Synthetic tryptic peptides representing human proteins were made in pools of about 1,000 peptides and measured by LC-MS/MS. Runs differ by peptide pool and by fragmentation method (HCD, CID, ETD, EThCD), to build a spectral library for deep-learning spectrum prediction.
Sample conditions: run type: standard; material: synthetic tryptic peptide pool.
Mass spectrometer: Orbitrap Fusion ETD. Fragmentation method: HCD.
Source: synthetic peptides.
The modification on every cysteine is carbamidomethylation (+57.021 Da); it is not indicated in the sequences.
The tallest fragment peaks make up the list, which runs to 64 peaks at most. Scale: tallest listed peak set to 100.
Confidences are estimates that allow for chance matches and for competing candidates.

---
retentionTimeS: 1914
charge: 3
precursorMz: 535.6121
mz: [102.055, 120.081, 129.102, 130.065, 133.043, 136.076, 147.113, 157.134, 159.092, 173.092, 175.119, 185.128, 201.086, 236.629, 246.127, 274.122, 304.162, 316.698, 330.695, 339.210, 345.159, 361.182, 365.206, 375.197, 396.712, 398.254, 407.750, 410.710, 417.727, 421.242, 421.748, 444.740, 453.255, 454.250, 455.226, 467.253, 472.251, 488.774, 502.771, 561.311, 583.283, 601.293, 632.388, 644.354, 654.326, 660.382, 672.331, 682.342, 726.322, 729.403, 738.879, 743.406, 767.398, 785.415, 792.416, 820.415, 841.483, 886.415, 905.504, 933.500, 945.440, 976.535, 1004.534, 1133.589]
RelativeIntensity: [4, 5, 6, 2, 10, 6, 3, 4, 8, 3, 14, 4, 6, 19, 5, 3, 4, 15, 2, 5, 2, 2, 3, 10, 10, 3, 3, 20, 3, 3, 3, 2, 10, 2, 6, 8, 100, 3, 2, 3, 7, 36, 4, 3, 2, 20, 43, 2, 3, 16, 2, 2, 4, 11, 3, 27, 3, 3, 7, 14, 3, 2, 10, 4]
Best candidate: AGLRYVCLAEPAER
Certainty: secure, 99%
Mods: only the fixed ones
Elemental formula: C69H113N21O21S
Error: +0.3 ppm
Share of listed intensity explained: 78%
Bond coverage: 13 of 13
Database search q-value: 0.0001
Observed mass: 1603.814 Da
Labelled peaks: 472.25 y4, 672.33 y6, 601.29 y5, 820.42 b7, 410.71 b7^2+, 660.38 b6, 236.63 y4^2+, 933.50 b8, 175.12 y1, 785.42 y7, 375.20 y3, 133.04 imm. C(cam), 1004.53 b9, 467.25 b8^2+, 583.28 y5-H2O, 905.50 a8, 455.23 y4-NH3, 201.09 internal-AE, 136.08 imm. Y, 246.13 internal-CL-CO, 767.40 y13^2+, 632.39 a6, 157.13 internal-LA-CO, 102.06 imm. E, 185.13 internal-LA, 304.16 y2, 561.31 b5, 945.44 y8, 173.09 internal-AE-CO, 792.42 a7, 274.12 internal-CL, 398.25 b4, 330.70 b6^2+, 682.34 y11^2+, 502.77 b9^2+, 738.88 y12^2+, 345.16 internal-CLA, 654.33 y6-H2O, 976.54 a9